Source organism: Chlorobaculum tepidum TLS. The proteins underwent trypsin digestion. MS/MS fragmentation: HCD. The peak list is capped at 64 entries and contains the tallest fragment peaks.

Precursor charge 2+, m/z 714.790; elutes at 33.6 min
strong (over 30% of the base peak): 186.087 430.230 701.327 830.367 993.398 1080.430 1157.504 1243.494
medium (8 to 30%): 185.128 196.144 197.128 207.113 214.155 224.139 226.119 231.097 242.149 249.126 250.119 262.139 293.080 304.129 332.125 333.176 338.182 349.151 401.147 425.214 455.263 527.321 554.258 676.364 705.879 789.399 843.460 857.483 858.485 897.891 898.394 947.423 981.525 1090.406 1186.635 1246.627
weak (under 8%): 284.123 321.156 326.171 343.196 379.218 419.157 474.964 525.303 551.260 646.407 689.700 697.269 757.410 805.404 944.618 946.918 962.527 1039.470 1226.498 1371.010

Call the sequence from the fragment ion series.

The 2+ precursor ion, m/z 714.790, has neutral mass 1427.565 Da.

y series, read from the C-terminus, beginning at water plus a proton (19.018):
y2 338.182: +319.164 = maybe R + Y; order not shown
y3 425.214: +87.032 = S
y4 554.258: +129.044 = E
y5 701.327: +147.069 = F
y6 830.367: +129.040 = E
y7 993.398: +163.031 = M(+31.99)
y8 1080.430: +87.032 = S
y9 1243.494: +163.064 = Y
Last y ion to whole peptide (MH+): 185.08 = maybe A + N, or G + Q; order not shown

b ions, from the N-terminus, starting at a proton (1.007):
b2 186.087: +185.080 = maybe A + N, or G + Q; order not shown
b3 349.151: +163.064 = Y

So far the sequence reads [185.080 Da]YSM[Dioxidation]EFES[319.164 Da], with masses in place of the unread parts.

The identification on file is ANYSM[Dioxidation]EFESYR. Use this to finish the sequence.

185.080: AN, 185.080 by calculation
319.164: YR, 319.164 by calculation
Calculated mass 1427.566 Da; observed 1427.565 Da.

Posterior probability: 0.90
Peak identities: b2 at 186.087, a3 at 321.156, b3-NH3 at 332.125, y2 at 338.182, b3 at 349.151, b4-NH3 at 419.157, y3 at 425.214, y4 at 554.258, y5 at 701.327, y6 at 830.367, y7 at 993.398, y8 at 1080.430, y9 at 1243.494